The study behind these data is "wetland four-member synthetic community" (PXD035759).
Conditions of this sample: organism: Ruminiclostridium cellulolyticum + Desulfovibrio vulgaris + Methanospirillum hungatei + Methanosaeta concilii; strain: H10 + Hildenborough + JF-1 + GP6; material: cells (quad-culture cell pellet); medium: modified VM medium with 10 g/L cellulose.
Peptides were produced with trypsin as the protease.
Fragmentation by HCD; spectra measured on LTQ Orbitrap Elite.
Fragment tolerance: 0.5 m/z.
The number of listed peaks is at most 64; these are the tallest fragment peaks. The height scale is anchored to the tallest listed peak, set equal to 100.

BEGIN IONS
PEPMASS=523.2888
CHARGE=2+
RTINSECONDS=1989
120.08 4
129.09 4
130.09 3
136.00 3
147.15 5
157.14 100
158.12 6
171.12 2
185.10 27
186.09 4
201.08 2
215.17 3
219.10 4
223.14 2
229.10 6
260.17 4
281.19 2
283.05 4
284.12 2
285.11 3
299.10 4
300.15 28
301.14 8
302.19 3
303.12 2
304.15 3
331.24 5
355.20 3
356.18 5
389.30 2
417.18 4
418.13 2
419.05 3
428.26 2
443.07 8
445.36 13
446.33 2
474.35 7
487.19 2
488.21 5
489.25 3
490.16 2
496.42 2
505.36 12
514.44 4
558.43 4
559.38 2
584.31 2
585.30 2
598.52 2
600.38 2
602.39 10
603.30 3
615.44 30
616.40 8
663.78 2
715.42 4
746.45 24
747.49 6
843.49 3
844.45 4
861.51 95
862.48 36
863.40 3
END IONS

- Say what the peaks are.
  157.14,a(2)
861.51,y(8)
862.48,y(8) M+1
615.44,y(6)
300.15,b(3)
185.10,b(2)
746.45,y(7)
445.36,y(4)
616.40,y(6) M+1
747.49,y(7) M+1
488.21,b(5)
147.15,y(1)
331.24,y(3)
129.09,y(1)-18
260.17,y(2)
558.43,y(5)
715.42,b(7)
844.45,y(8)-17
843.49,y(8)-18
446.33,y(4) M+1
428.26,y(4)-17
559.38,y(5) M+1

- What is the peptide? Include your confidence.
  AIDMGINALK (confidence 0.99)